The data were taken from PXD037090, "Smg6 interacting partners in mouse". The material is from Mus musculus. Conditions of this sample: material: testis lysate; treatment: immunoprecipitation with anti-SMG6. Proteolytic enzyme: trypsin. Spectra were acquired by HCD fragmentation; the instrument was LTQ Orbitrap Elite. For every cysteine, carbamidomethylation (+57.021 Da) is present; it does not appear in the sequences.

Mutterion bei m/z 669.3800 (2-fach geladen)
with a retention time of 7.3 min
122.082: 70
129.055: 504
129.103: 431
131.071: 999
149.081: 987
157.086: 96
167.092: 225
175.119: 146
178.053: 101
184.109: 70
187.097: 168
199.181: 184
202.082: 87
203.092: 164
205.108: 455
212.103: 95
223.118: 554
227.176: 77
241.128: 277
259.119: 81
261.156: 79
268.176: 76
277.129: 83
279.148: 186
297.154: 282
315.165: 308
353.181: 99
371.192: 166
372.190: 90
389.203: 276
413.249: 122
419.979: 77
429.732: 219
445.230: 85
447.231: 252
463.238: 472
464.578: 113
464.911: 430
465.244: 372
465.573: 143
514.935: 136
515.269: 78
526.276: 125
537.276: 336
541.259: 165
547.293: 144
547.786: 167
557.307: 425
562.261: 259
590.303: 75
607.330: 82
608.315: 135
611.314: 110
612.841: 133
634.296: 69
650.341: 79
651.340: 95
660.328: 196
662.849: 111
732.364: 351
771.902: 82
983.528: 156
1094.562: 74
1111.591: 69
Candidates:
1) ILQSEKIHQGGK, fairly high
Chemical formula: C58H100N18O18 | Calculated monoisotopic mass: 1336.7463 Da | Precursor mass error: -0.6 ppm | Bond coverage: 5 of 11 | Taxon: Mus musculus
Peak annotations: [(129.10, "y1-H2O+"), (199.18, "a2+"), (227.18, "b2+"), (261.16, "y3+"), (372.19, "y4-NH3+"), (526.28, "y5+"), (547.29, "y10-H2O++"), (547.79, "y10-NH3++"), (612.84, "y11++"), (983.53, "y9+"), (1094.56, "y10-NH3+"), (1111.59, "y10+")]